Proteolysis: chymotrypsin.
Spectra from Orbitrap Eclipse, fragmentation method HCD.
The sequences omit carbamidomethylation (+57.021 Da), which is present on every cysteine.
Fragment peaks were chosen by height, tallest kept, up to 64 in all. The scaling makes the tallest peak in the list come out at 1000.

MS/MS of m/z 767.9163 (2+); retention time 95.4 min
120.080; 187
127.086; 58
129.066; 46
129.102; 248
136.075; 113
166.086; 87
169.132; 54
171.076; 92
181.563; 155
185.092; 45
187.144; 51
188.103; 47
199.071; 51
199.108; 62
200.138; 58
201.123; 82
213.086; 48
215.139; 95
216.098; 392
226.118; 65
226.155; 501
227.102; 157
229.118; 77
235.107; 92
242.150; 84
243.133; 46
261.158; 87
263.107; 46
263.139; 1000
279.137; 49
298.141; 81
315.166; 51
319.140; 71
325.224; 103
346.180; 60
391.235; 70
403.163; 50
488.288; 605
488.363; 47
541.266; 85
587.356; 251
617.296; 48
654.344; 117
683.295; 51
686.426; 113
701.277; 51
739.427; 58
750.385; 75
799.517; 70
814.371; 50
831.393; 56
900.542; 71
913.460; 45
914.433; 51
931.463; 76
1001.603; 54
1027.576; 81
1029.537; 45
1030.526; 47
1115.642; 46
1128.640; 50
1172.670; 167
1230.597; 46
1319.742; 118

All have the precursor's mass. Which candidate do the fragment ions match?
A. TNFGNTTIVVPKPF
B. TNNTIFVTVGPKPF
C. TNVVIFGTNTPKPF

Answer: A, TNFGNTTIVVPKPF. The b and y ions that match come to 12 for A, 6 for B and 7 for C.

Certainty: very high
Peak labels:
263.139 → y(2)
488.288 → y(4)
226.155 → internal-PK
216.098 → b(2)
587.356 → y(5)
120.080 → imm. F
1172.670 → y(11)
1319.742 → y(12)
686.426 → y(6)
325.224 → internal-VPK
215.139 → internal-TI
166.086 → y(1)
931.463 → b(9)-NH3
319.140 → internal-NFG
799.517 → y(7)
391.235 → y(3)
831.393 → b(8)-H2O
1001.603 → y(9)
199.071 → b(2)-NH3
187.144 → internal-TI-CO
403.163 → b(4)-NH3
1030.526 → b(10)-NH3
188.103 → a(2)
1115.642 → y(10)
1029.537 → b(10)-H2O